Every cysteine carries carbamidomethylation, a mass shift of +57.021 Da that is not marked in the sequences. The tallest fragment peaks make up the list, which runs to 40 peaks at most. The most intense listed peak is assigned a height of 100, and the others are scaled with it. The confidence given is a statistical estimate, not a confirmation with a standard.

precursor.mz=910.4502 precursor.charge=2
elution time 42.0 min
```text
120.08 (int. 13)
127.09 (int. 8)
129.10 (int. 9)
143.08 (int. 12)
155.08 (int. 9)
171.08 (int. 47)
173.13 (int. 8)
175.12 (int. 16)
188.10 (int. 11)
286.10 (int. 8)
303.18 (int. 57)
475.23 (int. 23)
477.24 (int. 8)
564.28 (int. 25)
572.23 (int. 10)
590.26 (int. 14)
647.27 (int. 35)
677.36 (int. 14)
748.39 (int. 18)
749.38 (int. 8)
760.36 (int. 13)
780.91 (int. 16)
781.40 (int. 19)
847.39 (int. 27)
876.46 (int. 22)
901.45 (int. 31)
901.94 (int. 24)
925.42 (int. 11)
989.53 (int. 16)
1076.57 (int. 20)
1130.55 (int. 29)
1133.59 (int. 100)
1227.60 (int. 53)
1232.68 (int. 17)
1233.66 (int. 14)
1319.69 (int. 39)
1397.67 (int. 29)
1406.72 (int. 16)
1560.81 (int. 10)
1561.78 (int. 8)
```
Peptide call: WGP[+15.9949]GSSVGSLQALSSSQR
How sure: 0.45
Next best: W[+15.9949]GPGSSVGSLQALSSSQR 0.30
Positional isomers that this scan does not fully resolve.
Labelled peaks for the first candidate: GP[+15.9949]-CO internal = 143.08 | GP[+15.9949] internal = 171.08 | y1 = 175.12 | y2 = 303.18 | y4 = 477.24 | y5 = 564.28 | y6 = 677.36 | y7 = 748.39 | y8 = 876.46 | precursor-H2O^2 = 901.45 | precursor-NH3^2 = 901.94 | y9 = 989.53 | y10 = 1076.57 | y11 = 1133.59 | y13 = 1319.69 | y14 = 1406.72

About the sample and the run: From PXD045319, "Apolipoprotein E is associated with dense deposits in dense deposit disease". The sample was taken from Homo sapiens. Recorded for this sample: material: laser-microdissected glomeruli (FFPE kidney biopsy). Proteolysis: trypsin.